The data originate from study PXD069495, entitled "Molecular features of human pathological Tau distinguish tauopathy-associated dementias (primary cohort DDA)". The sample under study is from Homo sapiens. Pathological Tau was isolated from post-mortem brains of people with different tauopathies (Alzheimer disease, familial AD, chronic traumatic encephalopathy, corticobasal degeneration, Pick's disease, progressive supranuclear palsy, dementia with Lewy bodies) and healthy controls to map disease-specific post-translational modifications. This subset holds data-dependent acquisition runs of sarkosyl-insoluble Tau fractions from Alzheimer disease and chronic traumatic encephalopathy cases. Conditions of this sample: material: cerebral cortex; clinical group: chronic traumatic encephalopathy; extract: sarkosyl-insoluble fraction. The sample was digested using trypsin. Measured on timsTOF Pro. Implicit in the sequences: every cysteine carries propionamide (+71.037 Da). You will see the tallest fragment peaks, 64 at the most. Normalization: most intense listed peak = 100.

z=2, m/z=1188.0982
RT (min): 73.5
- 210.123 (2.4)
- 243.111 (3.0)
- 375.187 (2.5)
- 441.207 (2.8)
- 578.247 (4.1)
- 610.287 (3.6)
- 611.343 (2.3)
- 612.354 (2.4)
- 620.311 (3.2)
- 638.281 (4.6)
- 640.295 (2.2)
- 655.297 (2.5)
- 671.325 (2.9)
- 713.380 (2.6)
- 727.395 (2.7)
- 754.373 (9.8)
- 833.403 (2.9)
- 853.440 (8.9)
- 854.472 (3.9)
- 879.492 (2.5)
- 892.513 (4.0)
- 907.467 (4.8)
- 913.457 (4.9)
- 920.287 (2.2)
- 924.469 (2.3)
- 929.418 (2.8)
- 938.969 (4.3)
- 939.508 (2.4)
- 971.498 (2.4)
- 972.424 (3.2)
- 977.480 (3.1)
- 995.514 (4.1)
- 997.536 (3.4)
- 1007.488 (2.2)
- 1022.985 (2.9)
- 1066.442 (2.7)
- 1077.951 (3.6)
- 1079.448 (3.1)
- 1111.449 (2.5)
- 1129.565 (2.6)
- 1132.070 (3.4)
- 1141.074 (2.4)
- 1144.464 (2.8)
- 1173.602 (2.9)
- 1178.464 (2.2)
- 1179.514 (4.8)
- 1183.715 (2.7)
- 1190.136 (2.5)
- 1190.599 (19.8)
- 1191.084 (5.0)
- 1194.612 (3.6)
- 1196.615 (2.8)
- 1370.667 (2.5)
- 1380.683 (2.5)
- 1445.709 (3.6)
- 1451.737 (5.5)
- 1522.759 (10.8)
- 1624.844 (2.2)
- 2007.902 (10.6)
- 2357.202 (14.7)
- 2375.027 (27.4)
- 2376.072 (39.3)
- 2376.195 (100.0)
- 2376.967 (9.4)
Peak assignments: {"671.325": "y5", "913.457": "y7 +LE", "1194.612": "y10 +PAI", "1380.683": "y12 +GE", "1451.737": "y13 +A", "1522.759": "y14 +A", "243.111": "b2 +QN", "441.207": "b4 +PT", "655.297": "b6 +DV", "754.373": "b7 +V", "853.440": "b8 +V", "924.469": "b9 +A", "995.514": "b10 +A", "638.281": "b6-NH3", "907.467": "b9-NH3", "1445.709": "b15-NH3"}
Proposed sequence: QNPTDVVVAAGEPAILECQPPR, probability 0.90
Mods: only the fixed ones; Molecular formula: C102H167N29O34S; Calculated monoisotopic mass: 2374.1951 Da; Precursor mass error: -5.6 ppm; Bonds covered: 10 of 21; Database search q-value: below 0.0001; Source protein: Roundabout homolog 2 (ROBO2, Q9HCK4); Protein positions: 137-158; Observed mass: 2374.182 Da; Order not shown by the fragments: Q1-N2, P3-T4, D5-V6, G11-E12, P13-I15, L16-E17, C18-R22